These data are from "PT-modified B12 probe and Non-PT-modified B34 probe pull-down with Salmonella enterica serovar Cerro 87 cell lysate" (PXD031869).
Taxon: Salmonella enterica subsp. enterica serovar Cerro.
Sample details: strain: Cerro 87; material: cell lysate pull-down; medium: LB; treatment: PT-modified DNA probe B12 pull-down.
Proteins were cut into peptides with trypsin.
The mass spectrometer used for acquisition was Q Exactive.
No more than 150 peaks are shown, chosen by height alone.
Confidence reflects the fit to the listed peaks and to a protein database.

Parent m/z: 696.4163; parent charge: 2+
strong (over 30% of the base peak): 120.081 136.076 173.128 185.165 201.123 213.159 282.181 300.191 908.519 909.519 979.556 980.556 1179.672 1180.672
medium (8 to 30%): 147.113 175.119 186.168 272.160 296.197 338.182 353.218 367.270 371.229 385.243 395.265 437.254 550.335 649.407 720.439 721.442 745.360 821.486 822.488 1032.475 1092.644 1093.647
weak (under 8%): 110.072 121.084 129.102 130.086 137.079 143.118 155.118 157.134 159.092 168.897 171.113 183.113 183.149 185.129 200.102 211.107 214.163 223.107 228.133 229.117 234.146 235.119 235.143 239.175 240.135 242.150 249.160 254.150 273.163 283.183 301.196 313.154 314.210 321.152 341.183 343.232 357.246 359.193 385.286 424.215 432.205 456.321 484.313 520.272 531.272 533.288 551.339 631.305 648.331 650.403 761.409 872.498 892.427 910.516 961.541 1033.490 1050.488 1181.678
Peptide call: IVSALAGAGIHARR, 0.55
Neutral mass: 1390.818 Da
What each peak is:
Imm-H: 110.072
internal-GI-28: 143.118
internal-AL-28: 157.134
internal-GI: 171.113
y1: 175.119
internal-AL: 185.129
a2: 185.165
a2 isotope: 186.168
internal-AGA: 200.102
b2: 213.159
b2 isotope: 214.163
internal-LAG: 242.150
internal-SAL-18: 254.150
internal-SAL: 272.160
internal-SAL isotope: 273.163
b3-18: 282.181
b3-18 isotope: 283.183
b3: 300.191
b3 isotope: 301.196
a4: 343.232
b4-18: 353.218
b4: 371.229
a5: 456.321
b5: 484.313
y9: 908.519
y9 isotope: 909.519
y9 2nd isotope: 910.516
y11: 1092.644
y11 isotope: 1093.647
y12: 1179.672
y12 isotope: 1180.672
y12 2nd isotope: 1181.678